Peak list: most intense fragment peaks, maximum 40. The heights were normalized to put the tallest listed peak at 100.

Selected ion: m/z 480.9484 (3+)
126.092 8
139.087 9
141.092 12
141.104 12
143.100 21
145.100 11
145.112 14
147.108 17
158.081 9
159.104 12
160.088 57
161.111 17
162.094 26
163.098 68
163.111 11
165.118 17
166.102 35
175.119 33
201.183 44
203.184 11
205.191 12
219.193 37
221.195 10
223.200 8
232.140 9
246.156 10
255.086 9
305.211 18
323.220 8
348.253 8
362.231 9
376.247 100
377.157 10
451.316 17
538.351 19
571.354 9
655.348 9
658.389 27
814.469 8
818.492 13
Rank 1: [+304.2054]-APPVSM[+15.9949]SK[+304.2054], probability 90%
Formula: C49[13C]14H109N15[15N]2O18S
Calculated monoisotopic mass: 1439.8268 Da
Precursor error: -2.3 ppm
Bond coverage: 3 of 7
Precursor neutral mass: 1439.823 Da
What each peak is: y1 (451.316), y2 (538.351), b1 (376.247), a1 (348.253), intact tag (305.211)

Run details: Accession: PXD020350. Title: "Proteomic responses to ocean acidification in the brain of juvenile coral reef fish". The sample is from Acanthochromis polyacanthus. Conditions of this sample: material: whole brain; time: juvenile, 5 weeks old; extract: protein, tryptic peptides, SCX fractionated; mixed channels: control and elevated CO2 (short-term, long-term, inter-generational) for sensitive and tolerant parental phenotypes. Proteins were cut into peptides with trypsin. Instrument | Q Exactive HF.